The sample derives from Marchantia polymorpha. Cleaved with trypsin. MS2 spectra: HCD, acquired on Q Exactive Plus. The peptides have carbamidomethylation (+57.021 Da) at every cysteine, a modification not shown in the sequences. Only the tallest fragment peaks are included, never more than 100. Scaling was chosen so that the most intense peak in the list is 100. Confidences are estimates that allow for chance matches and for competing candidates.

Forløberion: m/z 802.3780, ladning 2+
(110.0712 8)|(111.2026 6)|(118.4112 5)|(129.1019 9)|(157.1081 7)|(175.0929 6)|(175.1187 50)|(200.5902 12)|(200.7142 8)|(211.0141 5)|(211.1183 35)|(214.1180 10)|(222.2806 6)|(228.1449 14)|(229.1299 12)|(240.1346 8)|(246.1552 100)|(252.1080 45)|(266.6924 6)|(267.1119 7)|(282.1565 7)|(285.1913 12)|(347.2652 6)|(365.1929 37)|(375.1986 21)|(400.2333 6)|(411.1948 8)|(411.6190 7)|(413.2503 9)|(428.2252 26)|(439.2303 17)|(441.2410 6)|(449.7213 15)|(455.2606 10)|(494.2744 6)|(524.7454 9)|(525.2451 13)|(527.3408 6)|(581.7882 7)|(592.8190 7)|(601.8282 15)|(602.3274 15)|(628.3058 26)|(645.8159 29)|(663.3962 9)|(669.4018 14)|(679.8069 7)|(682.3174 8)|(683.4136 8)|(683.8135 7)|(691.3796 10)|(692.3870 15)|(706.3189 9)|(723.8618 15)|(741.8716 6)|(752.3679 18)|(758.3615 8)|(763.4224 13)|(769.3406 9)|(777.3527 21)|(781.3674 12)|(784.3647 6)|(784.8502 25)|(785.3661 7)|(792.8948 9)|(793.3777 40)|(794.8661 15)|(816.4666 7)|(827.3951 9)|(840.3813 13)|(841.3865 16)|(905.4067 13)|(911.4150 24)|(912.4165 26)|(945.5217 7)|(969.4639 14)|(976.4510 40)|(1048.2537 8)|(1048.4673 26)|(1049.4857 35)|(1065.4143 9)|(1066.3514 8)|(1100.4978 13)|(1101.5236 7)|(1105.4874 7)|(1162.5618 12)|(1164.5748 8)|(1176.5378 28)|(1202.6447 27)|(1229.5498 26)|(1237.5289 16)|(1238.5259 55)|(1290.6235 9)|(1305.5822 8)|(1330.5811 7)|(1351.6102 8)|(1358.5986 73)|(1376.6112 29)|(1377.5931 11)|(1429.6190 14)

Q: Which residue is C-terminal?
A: Arginine, R.

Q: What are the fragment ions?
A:
m/z 157.11: y1-18
m/z 175.12: y1
m/z 211.12: b2-17
m/z 228.14: b2
m/z 229.13: y2-17
m/z 246.16: y2
m/z 282.16: b3-17
m/z 375.20: y3
m/z 411.19: b4-17
m/z 428.23: b4
m/z 449.72: b9^2
m/z 628.31: b6
m/z 679.81: b13^2
m/z 682.32: b7-17
m/z 706.32: y6
m/z 777.35: y7
m/z 793.38: parent-18^2
m/z 827.40: b8
m/z 905.41: y8
m/z 969.46: b10
m/z 976.45: y9
m/z 1100.50: b11
m/z 1105.49: y10
m/z 1176.54: y11
m/z 1229.55: b12
m/z 1305.58: y12
m/z 1358.60: b13
m/z 1376.61: y13
m/z 1429.62: b14

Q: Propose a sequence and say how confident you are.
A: ARAEAEAQAAMEEAR (prob. 0.99)
Likely also present: VGGVGALHAASQDTYR, 2+, precursor 801.41. Ions: b3 214.12, y3 439.23, y6 769.34, y7 840.38, y8 911.42